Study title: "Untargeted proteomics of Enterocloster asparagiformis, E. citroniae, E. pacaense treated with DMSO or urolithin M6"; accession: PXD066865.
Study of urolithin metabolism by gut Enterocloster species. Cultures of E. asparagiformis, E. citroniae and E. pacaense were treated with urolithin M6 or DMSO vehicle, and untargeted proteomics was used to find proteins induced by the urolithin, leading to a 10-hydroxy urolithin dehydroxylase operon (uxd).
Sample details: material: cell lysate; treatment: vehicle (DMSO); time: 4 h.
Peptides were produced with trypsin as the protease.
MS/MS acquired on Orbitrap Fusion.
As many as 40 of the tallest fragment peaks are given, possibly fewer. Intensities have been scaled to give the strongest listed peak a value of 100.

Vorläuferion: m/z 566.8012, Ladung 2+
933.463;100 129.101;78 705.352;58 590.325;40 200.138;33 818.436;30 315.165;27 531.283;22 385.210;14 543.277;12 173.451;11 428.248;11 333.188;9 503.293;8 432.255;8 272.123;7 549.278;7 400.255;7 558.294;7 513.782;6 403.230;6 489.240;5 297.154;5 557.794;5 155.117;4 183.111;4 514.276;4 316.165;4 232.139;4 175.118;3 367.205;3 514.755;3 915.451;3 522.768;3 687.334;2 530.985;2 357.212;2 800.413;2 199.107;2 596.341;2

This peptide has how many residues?
Residues: 11.

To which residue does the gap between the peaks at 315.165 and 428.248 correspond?
The match is leucine or isoleucine (L/I): gap 113.083, residue mass 113.084.

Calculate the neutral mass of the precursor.
A neutral mass of 1131.588 Da follows from (m/z − 1.00728) × 2.

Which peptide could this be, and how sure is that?
AKDIDSAVTGR
Estimated confidence: secure, 99%
Runners-up: nothing close

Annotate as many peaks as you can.
- y1, 175.118
- b2-NH3, 183.111
- b2, 200.138
- y2, 232.139
- b3-H2O, 297.154
- b3, 315.165
- y3-NH3, 316.165
- y3, 333.188
- int(KDI), 357.212
- a4, 400.255
- b4, 428.248
- y4, 432.255
- y5, 503.293
- y10-NH3++, 522.768
- y10++, 531.283
- b5, 543.277
- prec-H2O++, 557.794
- y6, 590.325
- y7, 705.352
- b8, 800.413
- y8, 818.436
- y9-H2O, 915.451
- y9, 933.463

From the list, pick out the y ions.
y1, y2, y3, y4, y5, y6, y7, y8, y9 and y10.

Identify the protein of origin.
Probable nitronate monooxygenase (CLOSTASPAR_01148, C0CVZ4, [Clostridium] asparagiforme), residues 213 to 223.